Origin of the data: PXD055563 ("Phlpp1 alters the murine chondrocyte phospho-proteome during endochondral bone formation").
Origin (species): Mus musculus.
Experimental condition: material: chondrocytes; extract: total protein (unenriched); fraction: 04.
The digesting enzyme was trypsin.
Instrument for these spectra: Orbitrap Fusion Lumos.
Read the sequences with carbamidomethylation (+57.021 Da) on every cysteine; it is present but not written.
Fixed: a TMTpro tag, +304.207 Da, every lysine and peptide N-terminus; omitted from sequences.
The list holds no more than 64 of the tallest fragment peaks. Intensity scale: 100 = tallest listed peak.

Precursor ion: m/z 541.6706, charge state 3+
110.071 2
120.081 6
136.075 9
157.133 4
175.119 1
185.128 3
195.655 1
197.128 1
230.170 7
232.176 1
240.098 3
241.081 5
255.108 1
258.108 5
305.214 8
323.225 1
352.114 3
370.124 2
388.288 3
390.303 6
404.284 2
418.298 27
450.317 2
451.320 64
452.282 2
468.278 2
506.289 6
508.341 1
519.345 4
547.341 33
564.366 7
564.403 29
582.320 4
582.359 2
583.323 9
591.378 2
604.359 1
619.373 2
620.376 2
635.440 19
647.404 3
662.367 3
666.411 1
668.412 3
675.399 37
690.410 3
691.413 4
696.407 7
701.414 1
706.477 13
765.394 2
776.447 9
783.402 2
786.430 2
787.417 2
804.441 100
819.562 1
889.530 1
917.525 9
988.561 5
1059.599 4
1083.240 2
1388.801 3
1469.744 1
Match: IEQELAAIK [99%]
Modified residues: only the fixed ones; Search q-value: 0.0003; Taxon: Mus musculus
Peak labels:
* 451.320 = y1
* 564.403 = y2
* 635.440 = y3
* 706.477 = y4
* 819.562 = y5
* 418.298 = b1
* 547.341 = b2
* 675.399 = b3
* 804.441 = b4
* 917.525 = b5
* 988.561 = b6
* 1059.599 = b7
* 786.430 = b4-H2O
* 787.417 = b4-NH3
* 390.303 = a1
* 519.345 = a2
* 647.404 = a3
* 776.447 = a4
* 889.530 = a5
* 157.133 = internal LA-CO
* 185.128 = internal LA
* 240.098 = internal EQ-H2O
* 258.108 = internal EQ
* 305.214 = cleaved tag